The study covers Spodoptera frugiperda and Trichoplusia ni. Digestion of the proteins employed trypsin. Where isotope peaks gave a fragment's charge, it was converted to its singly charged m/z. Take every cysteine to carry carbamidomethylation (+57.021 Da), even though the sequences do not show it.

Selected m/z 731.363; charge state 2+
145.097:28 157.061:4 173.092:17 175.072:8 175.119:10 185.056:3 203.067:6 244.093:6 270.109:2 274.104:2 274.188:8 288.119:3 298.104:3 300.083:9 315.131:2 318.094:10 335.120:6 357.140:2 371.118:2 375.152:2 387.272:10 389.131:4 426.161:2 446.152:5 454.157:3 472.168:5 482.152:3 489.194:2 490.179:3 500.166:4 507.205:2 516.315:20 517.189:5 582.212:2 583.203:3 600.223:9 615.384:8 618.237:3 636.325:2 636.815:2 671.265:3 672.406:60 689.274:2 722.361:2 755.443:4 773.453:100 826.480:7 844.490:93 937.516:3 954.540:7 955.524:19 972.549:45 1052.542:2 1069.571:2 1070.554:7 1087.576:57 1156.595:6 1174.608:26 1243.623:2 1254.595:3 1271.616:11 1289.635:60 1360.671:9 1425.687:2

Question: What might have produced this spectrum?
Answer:
* TAN(deam)SDQATGVEIVR, 99%

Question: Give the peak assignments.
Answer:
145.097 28 a2
157.061 4 ?
173.092 17 b2
175.072 8 int(N(deam)S-CO)
175.119 10 y1
185.056 3 int(N(deam)S-H2O)
203.067 6 int(N(deam)S)
244.093 6 int(DQ)
270.109 2 b3-H2O
274.104 2 int(AN(deam)S)
274.188 8 y2
288.119 3 b3
298.104 3 ?
300.083 9 int(N(deam)SD-H2O)
315.131 2 int(DQA)
318.094 10 int(N(deam)SD)
335.120 6 ?
357.140 2 b4-H2O
371.118 2 ?
375.152 2 b4
387.272 10 y3
389.131 4 int(AN(deam)SD)
426.161 2 ?
446.152 5 int(N(deam)SDQ)
454.157 3 ?
472.168 5 b5-H2O
482.152 3 ?
489.194 2 ?
490.179 3 b5
500.166 4 ?
507.205 2 ?
516.315 20 y4
517.189 5 ?
582.212 2 ?
583.203 3 ?
600.223 9 b6-H2O
615.384 8 y5
618.237 3 b6
636.325 2 ?
636.815 2 ?
671.265 3 b7-H2O
672.406 60 y6
689.274 2 b7
722.361 2 precursor-H2O^2
755.443 4 y7-H2O
773.453 100 y7
826.480 7 y8-H2O
844.490 93 y8
937.516 3 ?
954.540 7 y9-H2O
955.524 19 y9-NH3
972.549 45 y9
1052.542 2 ?
1069.571 2 y10-H2O
1070.554 7 y10-NH3
1087.576 57 y10
1156.595 6 y11-H2O
1174.608 26 y11
1243.623 2 ?
1254.595 3 ?
1271.616 11 y12-H2O
1289.635 60 y12
1360.671 9 y13
1425.687 2 ?

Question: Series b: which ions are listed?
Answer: b2, b3, b4, b5, b6 and b7.

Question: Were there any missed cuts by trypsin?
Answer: The peptide contains none.